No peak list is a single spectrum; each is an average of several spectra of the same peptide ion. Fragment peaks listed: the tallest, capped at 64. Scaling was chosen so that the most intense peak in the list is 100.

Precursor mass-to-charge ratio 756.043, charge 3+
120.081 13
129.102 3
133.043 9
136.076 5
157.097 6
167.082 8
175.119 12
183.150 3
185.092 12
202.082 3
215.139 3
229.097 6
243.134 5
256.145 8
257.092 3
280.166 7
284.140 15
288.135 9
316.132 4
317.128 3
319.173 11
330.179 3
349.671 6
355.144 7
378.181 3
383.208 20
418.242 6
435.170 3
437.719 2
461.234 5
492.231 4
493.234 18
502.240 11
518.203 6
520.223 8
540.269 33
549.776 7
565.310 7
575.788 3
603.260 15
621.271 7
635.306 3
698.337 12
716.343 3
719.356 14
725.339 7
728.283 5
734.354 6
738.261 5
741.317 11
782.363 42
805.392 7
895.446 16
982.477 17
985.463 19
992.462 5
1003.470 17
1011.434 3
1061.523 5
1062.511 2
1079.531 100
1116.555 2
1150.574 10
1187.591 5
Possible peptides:
1) PWVPAM[+15.9949]GFTLAPSLGC[+57.0215]FVGSR 99%
PTMs: oxidation on M6 and carbamidomethylation on C16
Elemental formula: C104H156N26O27S2
Explained intensity: 69%
Source protein: Translocator protein (TSPO, P30536)
Protein's organism: Homo sapiens
Peaks accounted for:
120.081	immonium F
129.102	internal VG-CO
133.043	immonium C(cam)
157.097	internal VG
167.082	internal PS-H2O
175.119	y1
185.092	internal PS
215.139	internal TL
256.145	a2
284.140	b2
316.132	internal PAM[+15.9949]
319.173	y3
383.208	b3
418.242	y4
520.223	internal PAM[+15.9949]GF
540.269	y10++
565.310	y5
575.788	y11++
621.271	internal PAM[+15.9949]GFT
698.337	b6
725.339	y6
782.363	y7
895.446	y8
982.477	y9
985.463	b9-H2O
1003.470	b9
1061.523	y10-H2O
1062.511	y10-NH3
1079.531	y10
1116.555	b10
1150.574	y11
1187.591	b11

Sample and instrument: Source organism: Homo sapiens. Acquired with HCD fragmentation.